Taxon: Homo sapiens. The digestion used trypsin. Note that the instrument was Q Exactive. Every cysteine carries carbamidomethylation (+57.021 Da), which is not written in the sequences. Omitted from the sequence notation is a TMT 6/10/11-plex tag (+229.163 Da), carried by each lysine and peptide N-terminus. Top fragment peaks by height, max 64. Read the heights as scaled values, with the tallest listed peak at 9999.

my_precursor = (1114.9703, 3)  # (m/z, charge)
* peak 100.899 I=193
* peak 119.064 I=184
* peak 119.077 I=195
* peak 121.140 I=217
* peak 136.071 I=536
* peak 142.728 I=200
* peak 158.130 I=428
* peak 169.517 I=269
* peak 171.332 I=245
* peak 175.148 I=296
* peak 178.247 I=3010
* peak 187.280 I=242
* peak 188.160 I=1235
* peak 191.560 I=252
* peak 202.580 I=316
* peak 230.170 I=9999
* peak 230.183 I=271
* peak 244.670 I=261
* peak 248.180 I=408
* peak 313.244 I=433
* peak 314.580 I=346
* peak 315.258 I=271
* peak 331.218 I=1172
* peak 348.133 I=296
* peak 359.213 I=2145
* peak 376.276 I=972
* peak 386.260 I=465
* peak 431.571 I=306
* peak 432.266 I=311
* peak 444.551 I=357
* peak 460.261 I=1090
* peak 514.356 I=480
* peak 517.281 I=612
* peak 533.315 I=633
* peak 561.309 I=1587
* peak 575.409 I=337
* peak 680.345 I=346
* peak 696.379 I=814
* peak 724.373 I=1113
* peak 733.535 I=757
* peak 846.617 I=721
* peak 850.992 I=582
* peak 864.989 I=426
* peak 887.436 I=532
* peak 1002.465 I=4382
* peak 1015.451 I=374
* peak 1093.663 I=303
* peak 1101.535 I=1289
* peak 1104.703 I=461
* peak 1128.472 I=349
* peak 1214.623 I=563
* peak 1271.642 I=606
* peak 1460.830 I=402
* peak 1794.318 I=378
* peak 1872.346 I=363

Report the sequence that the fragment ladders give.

The neutral mass of the precursor (m/z 1114.9703, 3+) is 3341.889 Da.

y ladder, starting at 19.018 for water plus a proton, read from the C-terminus:
y1 376.276: +357.258 = K(+229.16)
y2 733.535: +357.259 = K(+229.16)
y3 846.617: +113.082 = L/I
y5 1104.703: +258.086 = a mass that would fit E + E
Last y ion to whole peptide (MH+): 2238.19 = residues not identified by this step

b ladder, starting at 1.007 for a proton, read from the N-terminus:
b1 359.213: +358.206 = E with the terminal +229.16
b2 460.261: +101.048 = T
b3 561.309: +101.048 = T
b4 724.373: +163.064 = Y
b5 887.436: +163.063 = Y
b6 1002.465: +115.029 = D
b7 1101.535: +99.070 = V
b8 1214.623: +113.088 = L/I
b9 1271.642: +57.019 = G

Between the cleavages of b 1271.642 and y 1104.703, by the precursor mass: 967.56 = residues not identified by this step

The steps fix ETTYYDVLG(967.56 Da)(258.086 Da)LKK, where a mass stands for residues that they leave open. L stands for leucine or isoleucine, which have the same mass.

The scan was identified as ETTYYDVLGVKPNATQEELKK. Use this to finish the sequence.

967.56 Da is VK(tmt)PNATQ, whose residues add up to 967.565.
258.086 Da is EE, whose residues add up to 258.085.
Calculated mass 3341.889 Da; observed 3341.889 Da.

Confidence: 99%
Peak labels: 376.276 y1; 733.535 y2; 846.617 y3; 1104.703 y5; 359.213 b1; 460.261 b2; 561.309 b3; 724.373 b4; 887.436 b5; 1002.465 b6; 1101.535 b7; 1214.623 b8; 1271.642 b9; 331.218 a1; 432.266 a2; 533.315 a3; 696.379 a4; 514.356 int(GVK); 230.170 tag ion